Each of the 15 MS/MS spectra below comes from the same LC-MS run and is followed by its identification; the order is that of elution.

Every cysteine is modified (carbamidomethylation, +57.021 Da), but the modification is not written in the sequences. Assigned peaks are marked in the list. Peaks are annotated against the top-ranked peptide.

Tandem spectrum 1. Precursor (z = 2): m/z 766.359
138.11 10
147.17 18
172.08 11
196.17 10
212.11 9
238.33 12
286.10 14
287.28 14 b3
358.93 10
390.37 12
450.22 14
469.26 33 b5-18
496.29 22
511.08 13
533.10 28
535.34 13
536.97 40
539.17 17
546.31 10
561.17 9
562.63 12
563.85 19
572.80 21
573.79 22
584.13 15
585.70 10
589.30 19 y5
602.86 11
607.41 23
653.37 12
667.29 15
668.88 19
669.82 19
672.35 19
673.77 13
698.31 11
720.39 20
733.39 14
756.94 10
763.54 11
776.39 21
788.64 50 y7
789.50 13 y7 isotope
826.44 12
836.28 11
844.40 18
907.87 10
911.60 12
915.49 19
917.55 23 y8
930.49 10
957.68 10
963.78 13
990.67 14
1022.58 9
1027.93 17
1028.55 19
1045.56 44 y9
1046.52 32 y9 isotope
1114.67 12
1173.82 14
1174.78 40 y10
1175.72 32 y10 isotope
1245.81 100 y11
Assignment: SAQAEQEAQNAQTR
Chance of being right: 90%

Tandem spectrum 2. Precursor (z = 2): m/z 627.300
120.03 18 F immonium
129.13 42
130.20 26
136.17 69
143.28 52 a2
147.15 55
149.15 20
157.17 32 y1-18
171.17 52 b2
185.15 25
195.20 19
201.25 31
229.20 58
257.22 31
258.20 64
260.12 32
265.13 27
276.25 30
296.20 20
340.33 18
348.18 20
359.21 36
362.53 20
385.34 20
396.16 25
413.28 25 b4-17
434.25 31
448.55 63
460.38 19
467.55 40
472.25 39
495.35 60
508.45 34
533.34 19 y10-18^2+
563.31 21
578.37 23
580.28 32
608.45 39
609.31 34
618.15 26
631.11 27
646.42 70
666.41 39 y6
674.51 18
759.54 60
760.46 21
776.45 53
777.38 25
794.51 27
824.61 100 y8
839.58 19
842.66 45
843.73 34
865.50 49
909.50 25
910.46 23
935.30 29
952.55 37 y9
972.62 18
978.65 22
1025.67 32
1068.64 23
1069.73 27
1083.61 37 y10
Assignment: AVMQGTFASGER
Chance of being right: 90%

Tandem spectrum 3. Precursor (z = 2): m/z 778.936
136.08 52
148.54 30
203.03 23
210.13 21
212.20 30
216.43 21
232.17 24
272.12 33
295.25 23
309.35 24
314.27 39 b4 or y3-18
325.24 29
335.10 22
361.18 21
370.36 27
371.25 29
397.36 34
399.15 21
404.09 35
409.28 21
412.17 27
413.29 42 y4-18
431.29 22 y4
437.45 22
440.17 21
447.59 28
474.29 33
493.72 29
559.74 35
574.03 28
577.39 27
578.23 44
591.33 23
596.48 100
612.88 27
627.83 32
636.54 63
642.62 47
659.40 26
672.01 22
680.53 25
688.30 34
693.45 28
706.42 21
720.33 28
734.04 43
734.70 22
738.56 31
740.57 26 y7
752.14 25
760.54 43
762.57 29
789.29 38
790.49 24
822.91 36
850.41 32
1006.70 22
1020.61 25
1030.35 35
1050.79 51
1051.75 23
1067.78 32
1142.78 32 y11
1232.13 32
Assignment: AGNATISTTPIVVNAK
Chance of being right: 90%

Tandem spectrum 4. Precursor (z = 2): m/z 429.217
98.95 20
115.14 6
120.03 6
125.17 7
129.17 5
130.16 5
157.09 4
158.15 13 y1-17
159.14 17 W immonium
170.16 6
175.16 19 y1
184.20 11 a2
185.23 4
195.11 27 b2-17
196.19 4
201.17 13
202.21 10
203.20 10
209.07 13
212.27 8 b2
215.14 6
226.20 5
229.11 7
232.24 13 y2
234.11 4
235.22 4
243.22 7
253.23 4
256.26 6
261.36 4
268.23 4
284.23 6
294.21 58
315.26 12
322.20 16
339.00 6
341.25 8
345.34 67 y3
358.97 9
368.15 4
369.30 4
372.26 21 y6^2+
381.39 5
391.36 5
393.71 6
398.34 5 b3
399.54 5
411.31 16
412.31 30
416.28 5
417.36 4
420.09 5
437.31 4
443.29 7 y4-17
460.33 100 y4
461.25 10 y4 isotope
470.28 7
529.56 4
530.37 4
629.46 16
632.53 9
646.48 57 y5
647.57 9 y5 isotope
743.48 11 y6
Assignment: NPWDLGR
Chance of being right: 99%

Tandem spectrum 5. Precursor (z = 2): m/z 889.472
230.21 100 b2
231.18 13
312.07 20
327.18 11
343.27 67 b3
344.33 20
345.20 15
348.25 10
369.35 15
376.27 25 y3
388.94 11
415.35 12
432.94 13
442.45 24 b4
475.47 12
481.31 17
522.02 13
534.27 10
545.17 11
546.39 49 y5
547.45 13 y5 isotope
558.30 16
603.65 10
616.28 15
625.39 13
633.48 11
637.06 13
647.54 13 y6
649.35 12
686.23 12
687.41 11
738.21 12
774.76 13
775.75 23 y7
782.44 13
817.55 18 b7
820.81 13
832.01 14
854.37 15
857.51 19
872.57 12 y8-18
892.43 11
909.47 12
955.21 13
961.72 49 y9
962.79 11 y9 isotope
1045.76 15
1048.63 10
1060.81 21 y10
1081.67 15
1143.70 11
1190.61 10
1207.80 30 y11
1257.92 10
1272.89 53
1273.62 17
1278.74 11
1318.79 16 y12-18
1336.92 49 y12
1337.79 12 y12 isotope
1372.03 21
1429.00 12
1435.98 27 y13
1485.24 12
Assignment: TQLVEM(+15.99)VADQTGLTKK
Chance of being right: 99%

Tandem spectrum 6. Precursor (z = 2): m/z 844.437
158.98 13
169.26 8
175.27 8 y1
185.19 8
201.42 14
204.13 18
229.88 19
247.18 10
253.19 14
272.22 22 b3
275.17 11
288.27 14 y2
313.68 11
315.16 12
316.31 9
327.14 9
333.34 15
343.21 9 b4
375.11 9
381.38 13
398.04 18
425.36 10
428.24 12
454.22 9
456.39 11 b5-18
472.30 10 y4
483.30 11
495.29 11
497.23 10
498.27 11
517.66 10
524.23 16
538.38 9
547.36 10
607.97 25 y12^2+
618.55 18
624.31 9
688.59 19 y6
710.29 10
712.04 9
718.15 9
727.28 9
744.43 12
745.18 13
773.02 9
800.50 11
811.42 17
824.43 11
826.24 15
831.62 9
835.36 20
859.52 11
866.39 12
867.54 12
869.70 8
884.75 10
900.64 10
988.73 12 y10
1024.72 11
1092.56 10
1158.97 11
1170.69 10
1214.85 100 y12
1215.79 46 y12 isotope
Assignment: ITGAMPEGATATDLALR
Chance of being right: 99%

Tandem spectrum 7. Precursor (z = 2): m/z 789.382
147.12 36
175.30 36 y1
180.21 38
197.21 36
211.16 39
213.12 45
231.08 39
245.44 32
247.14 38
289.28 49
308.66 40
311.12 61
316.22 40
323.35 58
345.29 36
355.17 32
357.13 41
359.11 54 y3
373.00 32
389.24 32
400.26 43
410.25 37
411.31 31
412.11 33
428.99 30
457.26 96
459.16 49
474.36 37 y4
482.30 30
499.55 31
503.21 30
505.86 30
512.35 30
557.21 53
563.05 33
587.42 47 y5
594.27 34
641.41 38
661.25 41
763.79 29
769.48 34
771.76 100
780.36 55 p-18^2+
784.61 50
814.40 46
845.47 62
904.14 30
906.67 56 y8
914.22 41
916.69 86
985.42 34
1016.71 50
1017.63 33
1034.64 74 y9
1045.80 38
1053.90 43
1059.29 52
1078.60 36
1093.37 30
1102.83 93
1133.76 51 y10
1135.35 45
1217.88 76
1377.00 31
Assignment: GSDGQVQGFDIDIAR
Chance of being right: 99%

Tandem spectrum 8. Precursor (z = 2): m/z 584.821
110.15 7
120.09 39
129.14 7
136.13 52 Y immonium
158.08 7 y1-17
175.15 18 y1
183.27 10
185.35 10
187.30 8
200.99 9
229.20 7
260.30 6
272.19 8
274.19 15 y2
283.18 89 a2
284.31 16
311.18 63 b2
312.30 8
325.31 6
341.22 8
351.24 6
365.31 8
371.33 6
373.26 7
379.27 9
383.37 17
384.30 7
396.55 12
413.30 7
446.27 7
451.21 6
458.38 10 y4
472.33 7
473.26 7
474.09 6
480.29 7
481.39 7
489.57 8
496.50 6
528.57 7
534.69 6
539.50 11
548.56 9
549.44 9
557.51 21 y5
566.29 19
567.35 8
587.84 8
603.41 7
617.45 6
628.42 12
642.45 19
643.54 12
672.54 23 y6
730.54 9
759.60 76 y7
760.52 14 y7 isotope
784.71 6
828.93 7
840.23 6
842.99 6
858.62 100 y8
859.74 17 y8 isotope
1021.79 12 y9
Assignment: FYVSDVALVR
Chance of being right: 99%

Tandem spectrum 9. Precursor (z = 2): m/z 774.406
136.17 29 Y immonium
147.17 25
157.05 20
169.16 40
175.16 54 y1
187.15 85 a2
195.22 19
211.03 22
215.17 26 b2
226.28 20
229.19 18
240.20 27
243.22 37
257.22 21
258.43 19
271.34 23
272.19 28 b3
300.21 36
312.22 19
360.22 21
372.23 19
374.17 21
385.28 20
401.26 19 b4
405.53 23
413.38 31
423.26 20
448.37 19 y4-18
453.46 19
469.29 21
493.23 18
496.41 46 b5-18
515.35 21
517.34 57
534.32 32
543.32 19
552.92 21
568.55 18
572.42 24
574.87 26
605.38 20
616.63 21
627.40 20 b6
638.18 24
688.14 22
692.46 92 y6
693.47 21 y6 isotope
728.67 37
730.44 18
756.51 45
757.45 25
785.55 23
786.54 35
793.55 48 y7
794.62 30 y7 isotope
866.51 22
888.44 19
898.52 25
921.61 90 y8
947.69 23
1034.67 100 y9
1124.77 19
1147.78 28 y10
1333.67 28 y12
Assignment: TLGELLQTPEYAGR
Chance of being right: 99%

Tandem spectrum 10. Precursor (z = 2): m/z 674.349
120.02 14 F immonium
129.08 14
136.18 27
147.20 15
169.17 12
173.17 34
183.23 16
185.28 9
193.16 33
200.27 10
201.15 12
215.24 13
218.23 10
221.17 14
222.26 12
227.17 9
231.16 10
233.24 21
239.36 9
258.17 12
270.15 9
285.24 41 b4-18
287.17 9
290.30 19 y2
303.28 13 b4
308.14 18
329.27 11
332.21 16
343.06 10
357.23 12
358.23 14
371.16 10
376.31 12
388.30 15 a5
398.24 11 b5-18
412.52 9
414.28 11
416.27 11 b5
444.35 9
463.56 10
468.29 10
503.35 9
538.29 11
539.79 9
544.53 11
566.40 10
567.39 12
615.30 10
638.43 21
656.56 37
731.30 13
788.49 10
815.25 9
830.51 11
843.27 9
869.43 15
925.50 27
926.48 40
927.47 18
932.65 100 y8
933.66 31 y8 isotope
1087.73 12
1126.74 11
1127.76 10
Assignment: TGGSIPIVADFDR
Chance of being right: 85%

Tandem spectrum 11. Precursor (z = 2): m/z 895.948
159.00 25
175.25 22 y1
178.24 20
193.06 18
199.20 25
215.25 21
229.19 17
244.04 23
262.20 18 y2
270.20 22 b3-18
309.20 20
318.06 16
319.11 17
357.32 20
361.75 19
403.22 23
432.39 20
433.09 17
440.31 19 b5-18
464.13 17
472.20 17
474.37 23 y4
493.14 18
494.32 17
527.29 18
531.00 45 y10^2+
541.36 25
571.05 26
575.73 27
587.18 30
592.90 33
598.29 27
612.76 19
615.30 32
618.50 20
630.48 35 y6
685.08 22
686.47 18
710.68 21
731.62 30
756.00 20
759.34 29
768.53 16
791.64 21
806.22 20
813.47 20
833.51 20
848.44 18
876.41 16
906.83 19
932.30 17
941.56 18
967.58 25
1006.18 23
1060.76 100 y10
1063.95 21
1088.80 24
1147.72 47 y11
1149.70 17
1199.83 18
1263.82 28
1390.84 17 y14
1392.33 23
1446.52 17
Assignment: EASLGADSPFGEGVLVSR
Chance of being right: 90%

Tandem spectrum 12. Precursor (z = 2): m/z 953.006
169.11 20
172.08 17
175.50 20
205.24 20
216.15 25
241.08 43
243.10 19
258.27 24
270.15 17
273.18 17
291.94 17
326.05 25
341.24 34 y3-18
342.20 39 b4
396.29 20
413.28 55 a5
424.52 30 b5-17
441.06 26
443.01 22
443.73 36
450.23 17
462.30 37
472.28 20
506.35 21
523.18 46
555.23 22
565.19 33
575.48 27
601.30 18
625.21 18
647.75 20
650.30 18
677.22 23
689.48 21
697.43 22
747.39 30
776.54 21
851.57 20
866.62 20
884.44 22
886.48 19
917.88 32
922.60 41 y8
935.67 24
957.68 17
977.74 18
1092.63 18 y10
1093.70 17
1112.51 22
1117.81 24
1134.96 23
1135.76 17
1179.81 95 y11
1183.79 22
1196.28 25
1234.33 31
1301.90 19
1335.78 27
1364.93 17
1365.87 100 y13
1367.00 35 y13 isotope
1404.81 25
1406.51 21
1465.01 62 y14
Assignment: VAGNVVGESGLGTLEYAIR
Chance of being right: 90%

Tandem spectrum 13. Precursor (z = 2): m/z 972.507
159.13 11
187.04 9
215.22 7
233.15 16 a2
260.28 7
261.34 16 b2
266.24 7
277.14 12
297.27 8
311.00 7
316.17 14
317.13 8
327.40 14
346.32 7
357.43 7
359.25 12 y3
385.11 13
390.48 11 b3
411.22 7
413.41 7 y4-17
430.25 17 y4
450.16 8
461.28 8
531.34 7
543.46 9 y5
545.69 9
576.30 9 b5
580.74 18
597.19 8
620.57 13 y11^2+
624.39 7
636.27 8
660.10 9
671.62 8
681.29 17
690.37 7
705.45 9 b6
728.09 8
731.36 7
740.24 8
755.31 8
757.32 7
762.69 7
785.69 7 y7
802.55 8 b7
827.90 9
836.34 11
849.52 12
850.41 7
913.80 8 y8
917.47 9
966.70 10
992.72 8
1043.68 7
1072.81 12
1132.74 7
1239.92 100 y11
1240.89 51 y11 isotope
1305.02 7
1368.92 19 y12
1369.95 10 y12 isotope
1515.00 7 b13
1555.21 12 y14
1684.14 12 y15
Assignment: FLEGEEPTQQELIAAIR
Chance of being right: 99%

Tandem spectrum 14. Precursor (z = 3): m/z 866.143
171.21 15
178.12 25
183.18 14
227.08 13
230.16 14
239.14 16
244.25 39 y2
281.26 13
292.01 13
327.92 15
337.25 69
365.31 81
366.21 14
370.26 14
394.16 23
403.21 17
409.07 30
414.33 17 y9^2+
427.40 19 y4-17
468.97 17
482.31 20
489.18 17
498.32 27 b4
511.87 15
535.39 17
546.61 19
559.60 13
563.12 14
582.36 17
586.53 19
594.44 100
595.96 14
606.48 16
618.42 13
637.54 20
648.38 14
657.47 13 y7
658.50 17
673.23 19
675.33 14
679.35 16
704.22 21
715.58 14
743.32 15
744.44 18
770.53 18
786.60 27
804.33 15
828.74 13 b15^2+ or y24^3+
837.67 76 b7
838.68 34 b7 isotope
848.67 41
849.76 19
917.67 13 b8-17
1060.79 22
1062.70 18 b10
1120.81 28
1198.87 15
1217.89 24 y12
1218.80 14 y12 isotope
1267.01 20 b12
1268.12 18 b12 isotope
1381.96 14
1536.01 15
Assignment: LRVEPLEPGAGFIFENAVVGGTVPK
Chance of being right: 90%

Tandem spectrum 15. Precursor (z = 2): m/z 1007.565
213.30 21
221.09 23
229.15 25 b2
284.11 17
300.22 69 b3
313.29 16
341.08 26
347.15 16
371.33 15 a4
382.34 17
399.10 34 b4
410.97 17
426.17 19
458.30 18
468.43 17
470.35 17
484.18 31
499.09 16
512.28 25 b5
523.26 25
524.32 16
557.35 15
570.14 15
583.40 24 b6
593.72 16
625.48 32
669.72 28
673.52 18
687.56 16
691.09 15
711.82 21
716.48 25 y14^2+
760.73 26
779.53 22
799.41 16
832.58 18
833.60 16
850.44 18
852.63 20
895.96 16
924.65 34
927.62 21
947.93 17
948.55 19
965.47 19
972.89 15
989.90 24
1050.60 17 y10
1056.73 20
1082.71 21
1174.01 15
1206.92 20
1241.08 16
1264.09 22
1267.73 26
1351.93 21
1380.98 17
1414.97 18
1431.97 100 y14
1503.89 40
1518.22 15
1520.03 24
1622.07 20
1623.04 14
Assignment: DLAVIAPQGVSYGDIVGVLK
Chance of being right: 90%

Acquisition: The enzyme used for digestion was trypsin. The fragmentation method was HCD. MS2 resolution: low (0.5 m/z tolerance).